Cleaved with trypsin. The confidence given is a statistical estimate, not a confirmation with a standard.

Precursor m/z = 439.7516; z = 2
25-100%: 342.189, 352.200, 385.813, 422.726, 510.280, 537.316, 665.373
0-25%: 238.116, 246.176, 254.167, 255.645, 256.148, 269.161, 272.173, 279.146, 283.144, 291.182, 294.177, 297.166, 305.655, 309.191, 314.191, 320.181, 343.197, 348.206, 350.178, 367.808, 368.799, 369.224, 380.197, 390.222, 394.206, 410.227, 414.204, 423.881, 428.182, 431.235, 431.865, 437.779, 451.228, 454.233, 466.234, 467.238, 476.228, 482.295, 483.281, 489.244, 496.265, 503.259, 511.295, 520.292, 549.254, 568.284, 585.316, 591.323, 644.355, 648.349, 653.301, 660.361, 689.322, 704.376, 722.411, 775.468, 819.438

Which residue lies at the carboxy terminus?
Residue: arginine (R).

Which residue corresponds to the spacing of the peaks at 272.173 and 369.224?
The match is proline (P): gap 97.051, residue mass 97.053.

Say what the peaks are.
y5	537.316
b4	510.280
y3-17	352.200
y6	665.373
b2	342.189
precursor-17(2+)	431.235
y6-17	648.349
a2	314.191
y5-17	520.292
y3	369.224
y5(2+)	269.161
internal QPAP	394.206
y2	272.173
b4(2+)	255.645

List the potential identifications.
[Carbamidomethyl]-RQPAPPR (prob. 85%)

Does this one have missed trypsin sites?
Uncut after R1; total 1.

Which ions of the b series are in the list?
b2 and b4.

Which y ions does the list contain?
y2, y3, y5 and y6.

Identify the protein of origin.
Large ribosomal subunit protein eL21 (RPL21, P46778), residues 130 to 136.